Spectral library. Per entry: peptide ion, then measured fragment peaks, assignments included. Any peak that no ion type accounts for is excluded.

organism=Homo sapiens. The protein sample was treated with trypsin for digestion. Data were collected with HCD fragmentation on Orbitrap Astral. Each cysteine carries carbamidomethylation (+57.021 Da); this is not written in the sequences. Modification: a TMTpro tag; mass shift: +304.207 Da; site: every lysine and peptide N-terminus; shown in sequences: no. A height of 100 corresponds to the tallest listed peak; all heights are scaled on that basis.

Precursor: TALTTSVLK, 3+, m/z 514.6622
(282.705,2) (y2^2+)
(305.215,6) (whole tag)
(406.260,8) (b1)
(449.306,4) (a2)
(451.319,59) (y1)
(459.290,4) (b2-18)
(477.298,47) (b2)
(546.393,3) (y2-18)
(562.388,6) (a3)
(564.404,100) (y2)
(590.383,57) (b3)
(663.471,7) (y3)
(673.418,14) (b4-18)
(691.431,14) (b4)
(750.506,5) (y4)
(774.464,10) (b5-18)
(792.483,5) (b5)
(861.497,28) (b6-18)
(879.519,4) (b6)
P(correct): 99%

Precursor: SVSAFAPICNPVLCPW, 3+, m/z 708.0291
(120.080,59) (imm(F))
(169.134,16) (internal-PV-28)
(197.127,9) (internal-PV)
(205.097,13) (y1)
(275.079,20) (internal-CN)
(302.148,100) (y2)
(305.212,7) (whole tag)
(371.174,10) (internal-PIC)
(392.244,14) (b1)
(444.171,7) (y3-18)
(462.179,21) (y3)
(470.241,11) (internal-PVLC)
(485.215,13) (internal-PICN)
(578.344,22) (b3)
(582.265,5) (internal-PICNP)
(621.388,7) (a4)
(631.369,6) (b4-18)
(649.383,40) (b4)
(681.337,10) (internal-PICNPV)
(768.458,9) (a5)
(796.450,37) (b5)
(839.490,9) (a6)
(867.487,55) (b6)
(1351.709,8) (b10)
(1448.740,5) (b11)
P(correct): 99%

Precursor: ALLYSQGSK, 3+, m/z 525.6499
(136.075,93) (imm(Y))
(216.097,10) (internal-SQ)
(273.117,9) (internal-SQG)
(305.214,4) (whole tag)
(353.214,6) (y4-18^2+)
(376.250,24) (b1)
(451.321,47) (y1)
(461.339,9) (a2)
(478.258,3) (y6-18^2+)
(489.337,82) (b2)
(519.649,11) (p-18^3+)
(538.350,20) (y2)
(574.423,10) (a3)
(577.358,6) (y3-18)
(595.372,48) (y3)
(602.419,100) (b3)
(706.405,13) (y4-17)
(737.485,3) (a4)
(765.480,31) (b4)
(792.455,4) (y5-18)
(852.516,9) (b5)
P(correct): 99%

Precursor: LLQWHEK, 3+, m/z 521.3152
(110.071,100) (imm(H))
(159.091,43) (imm(W))
(239.114,8) (internal-HE-28)
(267.107,8) (internal-HE)
(282.175,5) (y2-17^2+)
(296.149,7) (internal-WH-28)
(305.214,15) (whole tag)
(324.144,11) (internal-WH)
(359.213,28) (y3^2+)
(390.301,9) (a1)
(418.298,49) (b1)
(443.738,9) (y4-17^2+)
(451.318,41) (y1)
(452.262,5) (y4^2+)
(491.791,9) (b5^2+)
(531.380,44) (b2)
(556.313,6) (b6^2+)
(562.350,10) (y2-18)
(580.364,66) (y2)
(631.446,22) (a3)
(659.442,75) (b3)
(717.423,31) (y3)
(817.529,9) (a4)
(845.526,20) (b4)
(903.513,5) (y4)
(1014.531,5) (y5-17)
P(correct): 99%